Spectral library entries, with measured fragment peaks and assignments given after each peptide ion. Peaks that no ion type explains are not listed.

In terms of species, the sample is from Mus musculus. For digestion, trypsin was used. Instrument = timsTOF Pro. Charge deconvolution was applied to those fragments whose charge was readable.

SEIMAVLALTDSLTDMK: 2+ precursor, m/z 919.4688
302.151 <70> (internal MAV)
302.169 <92> (a(3))
316.168 <78> (internal IMA)
330.161 <286> (b(3))
393.179 <82> (y(3))
401.200 <111> (internal ALTD)
415.236 <69> (internal IMAV)
417.195 <58> (internal LTDS)
443.196 <106> (b(4)-H2O)
461.203 <207> (b(4))
494.224 <149> (y(4))
504.248 <176> (a(5))
514.231 <191> (b(5)-H2O)
532.239 <790> (b(5))
603.312 <202> (a(6))
607.312 <62> (y(5))
613.300 <192> (b(6)-H2O)
631.310 <587> (b(6))
645.324 <136> (y(12)-NH3++)
694.340 <341> (y(6))
744.396 <190> (b(7))
746.370 <74> (y(14)-NH3++)
797.416 <60> (b(8)-H2O)
809.366 <427> (y(7))
815.421 <170> (b(8))
910.418 <461> (y(8))
1005.492 <89> (y(9)-H2O)
1023.500 <930> (y(9))
1094.537 <900> (y(10))
1207.621 <999> (y(11))
1306.689 <272> (y(12))
1377.730 <122> (y(13))
Match confidence: very strong, 99%

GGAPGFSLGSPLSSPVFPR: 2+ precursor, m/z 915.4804
389.181 <161> (internal PGFS)
419.237 <88> (y(3))
459.234 <82> (a(6))
487.223 <75> (b(6))
502.265 <80> (internal PGFSL)
559.285 <91> (internal PGFSLG)
615.355 <237> (y(5))
669.327 <66> (b(8)-H2O)
702.396 <148> (y(6))
744.361 <68> (b(9))
789.427 <111> (y(7))
831.401 <106> (b(10))
858.460 <58> (y(17)++)
902.498 <44> (y(8))
999.562 <656> (y(9))
1086.592 <144> (y(10))
1143.612 <543> (y(11))
1256.701 <79> (y(12))
1343.734 <101> (y(13))
1626.857 <334> (y(16)-H2O)
1644.869 <999> (y(16))
1829.952 <71> (prec)
Match confidence: very strong, 99%

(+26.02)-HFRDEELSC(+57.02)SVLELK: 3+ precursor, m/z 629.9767
356.159 <19> (b(5)++)
389.241 <15> (y(3))
420.678 <44> (b(6)++)
644.272 <47> (b(10)++)
684.803 <72> (b(11)-H2O++)
688.419 <84> (y(6))
711.310 <16> (b(5))
862.932 <41> (y(14)++)
935.482 <23> (y(8))
953.441 <54> (b(7))
1040.470 <58> (b(8))
1270.523 <39> (b(10)-NH3)
1628.729 <153> (b(13))
1887.918 <999> (prec)
Match confidence: strong, 85%